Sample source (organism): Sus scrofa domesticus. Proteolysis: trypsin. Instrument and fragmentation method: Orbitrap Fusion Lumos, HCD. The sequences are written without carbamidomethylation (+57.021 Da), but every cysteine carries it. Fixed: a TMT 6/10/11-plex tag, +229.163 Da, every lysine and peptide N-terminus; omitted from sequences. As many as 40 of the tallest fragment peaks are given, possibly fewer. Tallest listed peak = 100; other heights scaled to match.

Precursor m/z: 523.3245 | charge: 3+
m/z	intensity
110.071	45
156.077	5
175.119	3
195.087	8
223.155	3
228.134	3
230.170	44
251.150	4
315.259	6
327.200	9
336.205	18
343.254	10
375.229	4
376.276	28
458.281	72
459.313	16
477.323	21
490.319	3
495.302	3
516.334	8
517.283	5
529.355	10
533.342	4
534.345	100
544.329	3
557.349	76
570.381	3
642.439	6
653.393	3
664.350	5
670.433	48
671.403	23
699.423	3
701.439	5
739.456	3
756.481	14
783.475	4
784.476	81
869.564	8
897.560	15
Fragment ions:
376.276  y1
477.323  y2
534.345  y3
671.403  y4
336.205  y4^2
343.254  b1
458.281  b2
557.349  b3
670.433  b4
784.476  b5
897.560  b6
459.313  y2-18
516.334  y3-18
653.393  y4-18
327.200  y4-18^2
315.259  a1
529.355  a3
642.439  a4
756.481  a5
869.564  a6
195.087  internal HG
223.155  internal LH-28
228.134  internal IN
251.150  internal LH
110.071  immonium H
230.170  tag ion
Ranking:
1) LDVINLHGTK [99%]
Formula: C65[13C]8H124N16[15N]2O19; Backbone bonds with an ion: 9 of 9; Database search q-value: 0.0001; Neutral mass: 1566.952 Da; Order not fixed by the main ion series: none